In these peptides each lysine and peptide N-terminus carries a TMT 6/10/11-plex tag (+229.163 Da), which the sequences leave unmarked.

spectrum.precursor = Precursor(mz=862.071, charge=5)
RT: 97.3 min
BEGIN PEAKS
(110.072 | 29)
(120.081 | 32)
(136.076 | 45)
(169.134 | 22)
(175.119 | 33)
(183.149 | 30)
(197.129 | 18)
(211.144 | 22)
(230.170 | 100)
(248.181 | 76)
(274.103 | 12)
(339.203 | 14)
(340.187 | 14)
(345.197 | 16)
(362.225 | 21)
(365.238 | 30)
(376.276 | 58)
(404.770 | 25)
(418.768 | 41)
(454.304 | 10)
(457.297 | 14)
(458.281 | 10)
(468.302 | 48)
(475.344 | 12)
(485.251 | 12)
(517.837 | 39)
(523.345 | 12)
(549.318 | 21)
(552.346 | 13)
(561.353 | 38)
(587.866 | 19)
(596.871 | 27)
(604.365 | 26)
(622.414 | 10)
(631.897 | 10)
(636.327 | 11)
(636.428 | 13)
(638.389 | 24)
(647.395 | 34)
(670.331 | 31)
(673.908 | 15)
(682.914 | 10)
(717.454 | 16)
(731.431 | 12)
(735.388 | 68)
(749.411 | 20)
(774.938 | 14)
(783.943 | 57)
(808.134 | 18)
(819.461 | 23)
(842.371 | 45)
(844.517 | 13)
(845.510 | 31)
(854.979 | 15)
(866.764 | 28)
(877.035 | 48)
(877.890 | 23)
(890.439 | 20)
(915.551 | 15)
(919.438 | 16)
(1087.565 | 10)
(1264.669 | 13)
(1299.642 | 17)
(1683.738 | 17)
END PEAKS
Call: YGVGEPLESEPVLAVDPFGRPDPPKNPEVTAITK [55%]; else DLLFKDSALGFLRIPPAMDTWLYLGYEYVTAIR [5%]; else anything else [40%]
Precursor neutral mass: 4305.319 Da
Peak annotations (best match):
- 120.081: immonium F
- 136.076: immonium Y
- 230.170: whole tag
- 365.238: a1
- 376.276: y1
- 549.318: b3
- 735.388: b5
- 808.134: y18^3+
- 877.035: y12^2+

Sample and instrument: Sample organism: Equus caballus. Recorded for this sample: strain: Thoroughbred; material: gluteus medius muscle; mixed groups: 5 RER-susceptible and 5 control horses in one TMT11 multiplex. Digestion of the proteins employed trypsin. Mass spectrometer: Q Exactive HF.